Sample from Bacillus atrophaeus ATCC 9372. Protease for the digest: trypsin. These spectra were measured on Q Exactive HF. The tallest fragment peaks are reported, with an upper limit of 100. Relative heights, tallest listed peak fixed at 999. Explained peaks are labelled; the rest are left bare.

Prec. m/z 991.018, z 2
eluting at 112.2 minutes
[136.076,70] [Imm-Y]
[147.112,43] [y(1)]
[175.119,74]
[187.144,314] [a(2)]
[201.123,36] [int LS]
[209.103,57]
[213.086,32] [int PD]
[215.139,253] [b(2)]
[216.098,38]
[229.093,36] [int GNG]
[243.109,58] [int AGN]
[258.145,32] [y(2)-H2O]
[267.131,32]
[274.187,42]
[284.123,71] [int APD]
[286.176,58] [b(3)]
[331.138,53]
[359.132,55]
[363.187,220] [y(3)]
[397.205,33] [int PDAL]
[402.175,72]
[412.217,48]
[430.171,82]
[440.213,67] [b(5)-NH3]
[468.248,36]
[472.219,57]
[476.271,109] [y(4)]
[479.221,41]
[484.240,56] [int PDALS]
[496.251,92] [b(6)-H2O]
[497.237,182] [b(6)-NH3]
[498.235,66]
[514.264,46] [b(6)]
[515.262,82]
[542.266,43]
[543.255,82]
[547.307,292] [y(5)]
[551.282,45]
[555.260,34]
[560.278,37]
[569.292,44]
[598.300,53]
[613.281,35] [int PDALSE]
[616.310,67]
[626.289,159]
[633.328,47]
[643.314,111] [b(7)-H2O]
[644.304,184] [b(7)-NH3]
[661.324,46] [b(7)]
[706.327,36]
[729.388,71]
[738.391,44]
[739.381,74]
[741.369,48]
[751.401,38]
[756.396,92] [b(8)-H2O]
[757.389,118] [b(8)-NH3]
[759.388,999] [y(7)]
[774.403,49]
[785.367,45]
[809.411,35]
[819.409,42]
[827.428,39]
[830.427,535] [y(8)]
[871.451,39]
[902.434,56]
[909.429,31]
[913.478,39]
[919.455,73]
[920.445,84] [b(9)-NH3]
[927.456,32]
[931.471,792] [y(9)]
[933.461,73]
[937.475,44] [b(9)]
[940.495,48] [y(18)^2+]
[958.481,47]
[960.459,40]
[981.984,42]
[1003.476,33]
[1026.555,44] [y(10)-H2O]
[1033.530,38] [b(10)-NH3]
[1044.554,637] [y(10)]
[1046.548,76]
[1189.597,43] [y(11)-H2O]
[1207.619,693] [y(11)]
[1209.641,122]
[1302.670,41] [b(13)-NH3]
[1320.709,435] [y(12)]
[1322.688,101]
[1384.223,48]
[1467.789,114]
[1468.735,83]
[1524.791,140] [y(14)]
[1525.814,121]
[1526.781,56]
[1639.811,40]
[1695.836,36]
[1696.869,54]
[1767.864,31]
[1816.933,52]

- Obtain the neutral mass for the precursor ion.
  Neutral mass: 1980.021 Da; formula: (m/z − 1.00728) × 2.

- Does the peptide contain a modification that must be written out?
  Modifications to report: none.

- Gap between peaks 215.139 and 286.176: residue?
  The distance between the peaks is 71.037, which fits the residue mass of alanine (A), 71.037.

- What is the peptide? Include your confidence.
  TLAGNGFLYLTAPDALSEK
Posterior probability: 0.99